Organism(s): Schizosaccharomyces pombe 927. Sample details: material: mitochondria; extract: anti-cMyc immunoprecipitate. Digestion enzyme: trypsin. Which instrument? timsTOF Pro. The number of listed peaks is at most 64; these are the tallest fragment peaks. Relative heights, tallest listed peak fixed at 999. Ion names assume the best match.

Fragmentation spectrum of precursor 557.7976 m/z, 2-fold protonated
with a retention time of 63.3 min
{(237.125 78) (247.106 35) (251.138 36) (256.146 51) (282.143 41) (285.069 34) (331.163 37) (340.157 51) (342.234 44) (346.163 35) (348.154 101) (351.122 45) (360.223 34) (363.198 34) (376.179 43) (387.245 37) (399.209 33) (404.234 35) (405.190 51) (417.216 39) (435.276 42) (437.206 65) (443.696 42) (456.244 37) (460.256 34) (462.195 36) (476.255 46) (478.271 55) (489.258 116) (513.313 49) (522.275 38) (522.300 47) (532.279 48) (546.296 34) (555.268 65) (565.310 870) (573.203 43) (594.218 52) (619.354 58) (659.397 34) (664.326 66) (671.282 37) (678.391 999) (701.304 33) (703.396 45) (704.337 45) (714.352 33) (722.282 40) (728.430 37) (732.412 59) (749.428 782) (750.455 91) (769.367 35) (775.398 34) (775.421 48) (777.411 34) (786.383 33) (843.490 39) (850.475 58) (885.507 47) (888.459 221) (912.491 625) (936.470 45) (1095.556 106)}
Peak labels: 478.271 -> y4, 565.310 -> y5, 678.391 -> y6, 749.428 -> y7, 912.491 -> y8, 437.206 -> b4, 404.234 -> y3-NH3, 732.412 -> y7-NH3, 348.154 -> b3-H2O, 532.279 -> b5-H2O
Best hit: TTYAISGFVR, 99%
Molecular formula: C51H79N13O15 | Precursor error: -1.1 ppm | Intensity explained: 58% | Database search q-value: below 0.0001 | Protein's organism: Schizosaccharomyces pombe | Order not fixed by the main ion series: G7-R10